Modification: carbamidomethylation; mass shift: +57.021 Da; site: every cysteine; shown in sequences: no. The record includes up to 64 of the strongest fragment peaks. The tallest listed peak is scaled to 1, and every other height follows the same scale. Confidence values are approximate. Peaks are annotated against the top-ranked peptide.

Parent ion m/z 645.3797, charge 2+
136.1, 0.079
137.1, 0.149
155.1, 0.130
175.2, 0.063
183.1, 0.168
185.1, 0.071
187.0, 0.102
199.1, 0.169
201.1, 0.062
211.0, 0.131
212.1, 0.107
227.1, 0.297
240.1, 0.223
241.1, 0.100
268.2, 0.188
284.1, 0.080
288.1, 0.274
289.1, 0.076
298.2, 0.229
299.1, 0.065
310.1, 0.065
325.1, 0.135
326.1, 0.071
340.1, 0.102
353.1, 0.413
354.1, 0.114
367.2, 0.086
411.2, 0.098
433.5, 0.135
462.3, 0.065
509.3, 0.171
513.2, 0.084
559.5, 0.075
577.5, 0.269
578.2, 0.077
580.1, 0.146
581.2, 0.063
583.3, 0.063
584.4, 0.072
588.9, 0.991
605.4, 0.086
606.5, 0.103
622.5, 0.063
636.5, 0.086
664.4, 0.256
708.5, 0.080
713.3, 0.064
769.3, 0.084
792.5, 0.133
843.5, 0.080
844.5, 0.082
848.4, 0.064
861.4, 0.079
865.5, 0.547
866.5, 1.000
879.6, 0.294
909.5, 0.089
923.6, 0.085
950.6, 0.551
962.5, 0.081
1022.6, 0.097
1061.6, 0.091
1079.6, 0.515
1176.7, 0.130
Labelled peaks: 155.1 is y(1); 268.2 is y(2); 367.2 is y(3); 577.5 is y(5); 664.4 is y(6); 792.5 is y(7); 879.6 is y(8); 950.6 is y(9); 1079.6 is y(10); 1176.7 is y(11); 588.9 is y(11)++; 211.0 is b(2); 340.1 is b(3); 411.2 is b(4); 713.3 is b(7); 923.6 is b(9); 1022.6 is b(10); 137.1 is y(1)-H2O; 462.3 is y(4)-H2O; 559.5 is y(5)-H2O; 861.4 is y(8)-H2O; 183.1 is a(2); 636.5 is p-H2O++
Match: LPEASQSPLVLK[Label:13C(6)15N(2)] 99%
Modified residues: a heavy SILAC label on K12
Precursor mass error: -2.6 ppm
Intensity explained: 44%
Backbone bonds with an ion: 10 of 11
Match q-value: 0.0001
Species: Homo sapiens
Residues the ladder does not order: P8-L9

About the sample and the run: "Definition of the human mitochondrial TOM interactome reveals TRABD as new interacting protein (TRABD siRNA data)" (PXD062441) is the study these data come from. Sample: Homo sapiens. Conditions of this sample: strain: HEK293 Flp-In T-REx; material: whole cell lysate; medium: SILAC DMEM high glucose with 10% dialyzed FBS; time: 72 h after siRNA transfection; silac mix: TRABD siRNA versus non-targeting siRNA. The digesting enzyme was trypsin. Note that the data were acquired on Orbitrap Ascend with HCD fragmentation. The fragment scans are low resolution (about ±0.5 m/z).